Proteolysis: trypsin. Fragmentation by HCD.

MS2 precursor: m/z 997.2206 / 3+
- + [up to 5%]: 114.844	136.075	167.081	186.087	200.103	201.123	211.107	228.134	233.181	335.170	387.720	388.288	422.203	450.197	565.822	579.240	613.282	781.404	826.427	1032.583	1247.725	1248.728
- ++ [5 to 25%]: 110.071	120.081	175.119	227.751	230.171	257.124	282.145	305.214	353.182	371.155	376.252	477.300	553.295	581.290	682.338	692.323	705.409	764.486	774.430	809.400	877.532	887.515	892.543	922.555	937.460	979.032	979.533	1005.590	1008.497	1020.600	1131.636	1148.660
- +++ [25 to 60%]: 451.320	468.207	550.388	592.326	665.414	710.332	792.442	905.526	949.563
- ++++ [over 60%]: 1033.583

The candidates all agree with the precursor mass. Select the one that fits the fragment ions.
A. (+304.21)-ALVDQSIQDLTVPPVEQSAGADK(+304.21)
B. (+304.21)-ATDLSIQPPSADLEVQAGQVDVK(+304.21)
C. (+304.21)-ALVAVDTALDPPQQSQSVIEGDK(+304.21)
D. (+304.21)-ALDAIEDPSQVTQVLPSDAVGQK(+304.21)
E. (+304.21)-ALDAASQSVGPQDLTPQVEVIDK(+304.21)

Answer: B

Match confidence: firm
Peak assignments: 186.09 internal-GQ; 200.10 internal-QA; 201.12 internal-LS; 228.13 internal-VQ; 257.12 internal-QAG; 282.15 internal-PPS; 305.21 cleaved tag; 353.18 internal-PPSA; 371.16 internal-PSAD; 376.25 b1+; 451.32 y1+; 468.21 internal-PPSAD; 477.30 b2+; 550.39 y2+; 565.82 y8-H2O++; 581.29 internal-PPSADL; 592.33 b3+; 613.28 internal-PSADLE; 665.41 y3+; 705.41 b4+; 764.49 y4+; 774.43 b5-H2O+; 792.44 b5+; 877.53 a6+; 887.52 b6-H2O+; 892.54 y5+; 905.53 b6+; 949.56 y6+; 979.03 y16++; 979.53 y16++ M+1; 1005.59 a7+; 1020.60 y7+; 1033.58 b7+; 1131.64 y8-NH3+; 1148.66 y8+; 1247.73 y9+; 1248.73 y9+ M+1